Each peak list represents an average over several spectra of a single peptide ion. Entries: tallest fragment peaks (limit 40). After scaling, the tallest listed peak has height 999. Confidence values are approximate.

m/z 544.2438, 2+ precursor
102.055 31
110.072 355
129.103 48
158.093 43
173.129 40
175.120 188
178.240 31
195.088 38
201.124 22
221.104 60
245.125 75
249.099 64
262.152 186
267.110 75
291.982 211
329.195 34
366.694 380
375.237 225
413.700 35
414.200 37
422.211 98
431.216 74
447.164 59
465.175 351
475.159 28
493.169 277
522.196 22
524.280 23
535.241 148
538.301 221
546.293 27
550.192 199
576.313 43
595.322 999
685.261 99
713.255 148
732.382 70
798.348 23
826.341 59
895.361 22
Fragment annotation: 175.120 y1 +R, 262.152 y2 +S, 375.237 y3 +I, 538.301 y4 +Y, 595.322 y5 +G, 732.382 y6 +H, 366.694 y6^2+, 431.216 y7^2+ +E, 493.169 b4, 550.192 b5 +G, 713.255 b6 +Y, 826.341 b7 +I, 158.093 y1-NH3, 245.125 y2-NH3, 422.211 y7-H2O^2+, 475.159 b4-H2O, 895.361 b8-H2O, 465.175 a4, 522.196 a5, 685.261 a6, 798.348 a7, 535.241 prec-H2O^2+, 173.129 internal IS-CO, 195.088 internal HG, 201.124 internal IS, 249.099 internal EH-H2O, 267.110 internal EH, 102.055 imm E, 110.072 imm H
Interpretation: Q[-17.0265]DEHGYISR (0.99)
Molecular formula: C46H66N14O17
Share of listed intensity explained: 88%
Source protein: Heat shock protein beta-1 (HSPB1, P04792)
Organism: Homo sapiens
Order taken from the database: Q1-D2

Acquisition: The analysed material came from Homo sapiens. Acquired with HCD fragmentation.